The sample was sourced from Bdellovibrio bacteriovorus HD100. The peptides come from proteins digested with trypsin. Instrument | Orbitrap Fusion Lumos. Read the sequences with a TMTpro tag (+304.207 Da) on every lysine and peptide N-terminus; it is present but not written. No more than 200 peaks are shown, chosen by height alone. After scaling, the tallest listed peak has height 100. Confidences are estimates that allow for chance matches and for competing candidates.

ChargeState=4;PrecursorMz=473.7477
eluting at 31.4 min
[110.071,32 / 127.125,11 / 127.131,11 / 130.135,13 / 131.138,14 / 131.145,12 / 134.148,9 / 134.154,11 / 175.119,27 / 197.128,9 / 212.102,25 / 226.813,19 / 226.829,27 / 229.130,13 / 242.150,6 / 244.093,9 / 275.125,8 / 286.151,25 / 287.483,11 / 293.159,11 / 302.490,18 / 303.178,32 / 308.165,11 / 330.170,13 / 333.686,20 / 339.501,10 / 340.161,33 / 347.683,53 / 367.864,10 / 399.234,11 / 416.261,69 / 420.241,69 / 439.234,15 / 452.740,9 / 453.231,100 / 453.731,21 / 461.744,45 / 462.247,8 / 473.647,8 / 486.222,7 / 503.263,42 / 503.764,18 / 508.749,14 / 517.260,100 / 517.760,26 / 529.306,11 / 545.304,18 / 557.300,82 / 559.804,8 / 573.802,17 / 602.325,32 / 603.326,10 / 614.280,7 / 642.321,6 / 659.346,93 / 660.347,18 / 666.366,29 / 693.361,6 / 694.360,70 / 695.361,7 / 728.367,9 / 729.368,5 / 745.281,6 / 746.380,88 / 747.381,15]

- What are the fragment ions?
  175.12 y1 | 303.18 y2 | 416.26 y3 | 545.30 y4 | 602.33 y5 | 659.35 y6 | 746.38 y7 | 420.24 b1 | 557.30 b2 | 694.36 b3 | 347.68 b3 2+ | 453.23 b5 2+ | 302.49 b5 3+ | 517.26 b6 2+ | 573.80 b7 2+ | 286.15 y2-NH3 | 399.23 y3-NH3 | 642.32 y6-NH3 | 728.37 y7-H2O | 508.75 b6-NH3 2+ | 529.31 a2 | 666.37 a3 | 212.10 internal PN | 242.15 internal QL | 244.09 internal GGE | 275.13 internal HH | 340.16 internal PNQ | 486.22 internal HHPN | 110.07 imm H | 127.13 reporter ion | 127.13 reporter ion | 130.14 reporter ion | 131.14 reporter ion | 131.15 reporter ion | 134.15 reporter ion | 134.15 reporter ion | 453.73 b5 2+ isotope | 517.76 b6 2+ isotope | 603.33 y5 isotope | 660.35 y6 isotope | 695.36 b3 isotope | 729.37 y7-H2O isotope | 747.38 y7 isotope

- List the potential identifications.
  DHHPNQLSGGELQR (very strong, 99%)

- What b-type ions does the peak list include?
  b1, b2, b3, b5, b6 and b7.

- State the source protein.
  Lipoprotein-releasing system ATP-binding protein LolD (lolD, Q6MMY0), residues 135 to 148.

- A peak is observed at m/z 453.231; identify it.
  m/z 453.231 is identified as b5 2+, representing the first 5 residues (DHHPN), charge 2+.